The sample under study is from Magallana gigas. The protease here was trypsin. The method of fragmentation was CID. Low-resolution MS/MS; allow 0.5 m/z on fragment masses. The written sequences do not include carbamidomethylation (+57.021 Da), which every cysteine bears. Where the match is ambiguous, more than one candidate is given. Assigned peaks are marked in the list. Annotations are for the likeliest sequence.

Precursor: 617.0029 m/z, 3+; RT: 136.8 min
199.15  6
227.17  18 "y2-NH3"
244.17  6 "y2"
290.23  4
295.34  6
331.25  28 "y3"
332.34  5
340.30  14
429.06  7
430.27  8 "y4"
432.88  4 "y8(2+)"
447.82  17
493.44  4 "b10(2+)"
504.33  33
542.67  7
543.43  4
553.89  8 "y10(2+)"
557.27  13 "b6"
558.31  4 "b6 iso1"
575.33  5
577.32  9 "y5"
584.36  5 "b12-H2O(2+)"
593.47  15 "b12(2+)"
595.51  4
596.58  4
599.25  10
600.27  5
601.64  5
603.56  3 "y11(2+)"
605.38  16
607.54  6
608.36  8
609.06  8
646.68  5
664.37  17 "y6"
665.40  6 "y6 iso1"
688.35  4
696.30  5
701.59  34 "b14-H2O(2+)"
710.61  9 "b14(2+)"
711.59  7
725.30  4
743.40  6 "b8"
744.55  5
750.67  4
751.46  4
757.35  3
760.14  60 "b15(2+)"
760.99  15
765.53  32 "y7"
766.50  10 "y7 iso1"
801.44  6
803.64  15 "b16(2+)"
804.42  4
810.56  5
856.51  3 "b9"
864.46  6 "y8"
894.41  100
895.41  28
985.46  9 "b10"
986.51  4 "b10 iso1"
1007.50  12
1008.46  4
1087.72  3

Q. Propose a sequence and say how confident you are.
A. LSDAGLSVIEVTSFVSPK 99%

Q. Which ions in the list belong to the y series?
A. y2, y3, y4, y5, y6, y7, y8, y10 and y11.

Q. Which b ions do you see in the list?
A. b6, b8, b9, b10, b12, b14, b15 and b16.